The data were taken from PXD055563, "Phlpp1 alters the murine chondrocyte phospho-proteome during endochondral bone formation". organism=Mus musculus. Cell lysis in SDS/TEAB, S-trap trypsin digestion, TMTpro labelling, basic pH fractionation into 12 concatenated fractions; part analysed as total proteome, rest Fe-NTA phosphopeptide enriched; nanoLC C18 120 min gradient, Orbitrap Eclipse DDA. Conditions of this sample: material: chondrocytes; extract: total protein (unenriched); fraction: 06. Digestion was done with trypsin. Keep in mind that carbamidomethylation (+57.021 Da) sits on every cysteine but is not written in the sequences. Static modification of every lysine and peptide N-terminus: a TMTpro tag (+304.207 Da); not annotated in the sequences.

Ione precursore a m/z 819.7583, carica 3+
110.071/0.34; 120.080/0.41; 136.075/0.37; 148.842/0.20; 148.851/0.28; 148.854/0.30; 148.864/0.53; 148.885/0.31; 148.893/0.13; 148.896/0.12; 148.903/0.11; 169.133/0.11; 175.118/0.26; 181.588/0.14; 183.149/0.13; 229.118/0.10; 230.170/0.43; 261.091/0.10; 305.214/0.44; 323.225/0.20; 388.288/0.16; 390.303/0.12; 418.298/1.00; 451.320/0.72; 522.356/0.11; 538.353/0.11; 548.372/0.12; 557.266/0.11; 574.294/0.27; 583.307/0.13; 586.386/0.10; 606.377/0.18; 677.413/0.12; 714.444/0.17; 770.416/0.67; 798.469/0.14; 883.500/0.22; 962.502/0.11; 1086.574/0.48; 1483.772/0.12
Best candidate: IPAQENEMEVELPVPTNSR
Confidence in the match: highly likely, 90%
Modified residues: only the fixed ones; Elemental formula: C99[13C]7H174N26[15N]2O36S; Monoisotopic mass: 2456.2542 Da; Backbone bonds with an ion: 8 of 18; Source protein: Kinesin-like protein KIF2C (Kif2c, Q922S8); Residues: 119-137; Organism: Mus musculus; Residues whose order the peaks leave open: P2-A3, E5-E7, M8-E11, P13-V14, P15-S18
Annotation: y1 at 175.118, whole tag at 305.214, a1 at 390.303, b1 at 418.298, y5-NH3 at 557.266, y5 at 574.294, b3 at 586.386, b4 at 714.444, y7 at 770.416, y8 at 883.500, b7 at 1086.574